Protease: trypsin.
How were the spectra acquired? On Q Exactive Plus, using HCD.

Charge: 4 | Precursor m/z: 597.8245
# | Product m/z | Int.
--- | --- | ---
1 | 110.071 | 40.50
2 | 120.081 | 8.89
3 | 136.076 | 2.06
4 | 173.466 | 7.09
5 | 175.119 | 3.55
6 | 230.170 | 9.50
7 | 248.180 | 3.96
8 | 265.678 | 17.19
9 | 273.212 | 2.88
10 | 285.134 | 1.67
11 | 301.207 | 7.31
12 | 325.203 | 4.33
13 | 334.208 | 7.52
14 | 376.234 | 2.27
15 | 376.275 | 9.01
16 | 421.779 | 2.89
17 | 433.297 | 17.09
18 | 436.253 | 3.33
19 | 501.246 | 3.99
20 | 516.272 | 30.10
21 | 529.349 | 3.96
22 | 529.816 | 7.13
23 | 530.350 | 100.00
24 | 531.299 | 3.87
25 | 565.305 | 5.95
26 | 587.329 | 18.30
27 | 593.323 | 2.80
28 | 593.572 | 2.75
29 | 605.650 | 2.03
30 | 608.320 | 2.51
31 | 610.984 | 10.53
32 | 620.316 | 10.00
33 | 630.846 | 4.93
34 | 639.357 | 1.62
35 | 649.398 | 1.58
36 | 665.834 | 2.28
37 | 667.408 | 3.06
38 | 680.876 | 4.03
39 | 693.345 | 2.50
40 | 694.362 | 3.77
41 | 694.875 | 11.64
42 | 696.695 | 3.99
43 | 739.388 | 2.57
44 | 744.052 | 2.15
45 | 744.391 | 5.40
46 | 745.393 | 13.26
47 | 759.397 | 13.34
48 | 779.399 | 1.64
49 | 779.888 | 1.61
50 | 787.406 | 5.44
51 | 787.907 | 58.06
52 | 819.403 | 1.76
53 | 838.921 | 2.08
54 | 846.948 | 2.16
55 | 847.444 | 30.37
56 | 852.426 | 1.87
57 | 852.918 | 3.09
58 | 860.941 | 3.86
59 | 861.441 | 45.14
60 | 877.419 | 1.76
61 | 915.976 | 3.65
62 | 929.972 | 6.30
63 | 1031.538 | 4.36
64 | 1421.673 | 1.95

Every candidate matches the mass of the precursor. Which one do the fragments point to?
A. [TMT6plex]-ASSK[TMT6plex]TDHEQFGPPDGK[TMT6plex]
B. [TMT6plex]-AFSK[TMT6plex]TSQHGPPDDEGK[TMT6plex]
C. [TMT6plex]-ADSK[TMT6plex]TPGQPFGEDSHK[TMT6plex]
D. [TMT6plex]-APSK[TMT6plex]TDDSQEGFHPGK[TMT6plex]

Chosen: D ([TMT6plex]-APSK[TMT6plex]TDDSQEGFHPGK[TMT6plex]).

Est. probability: 99%
Ions assigned:
- 110.071: H immonium
- 120.081: F immonium
- 230.170: cleaved tag
- 265.678: y3++
- 273.212: a1+
- 285.134: int(FH)
- 301.207: b1+
- 334.208: y4++
- 376.275: y1+
- 421.779: b4++
- 433.297: y2+
- 436.253: y6++
- 529.816: b6++
- 530.350: y3+
- 587.329: b7++
- 593.323: prec-H2O++++
- 593.572: prec-NH3++++
- 608.320: y9++
- 620.316: b13+++
- 630.846: b8++
- 649.398: y4-H2O+
- 665.834: y10++
- 667.408: y4+
- 694.875: b9++
- 696.695: y15+++
- 759.397: b10++
- 779.399: b11-NH3++
- 787.907: b11++
- 861.441: b12++
- 929.972: b13++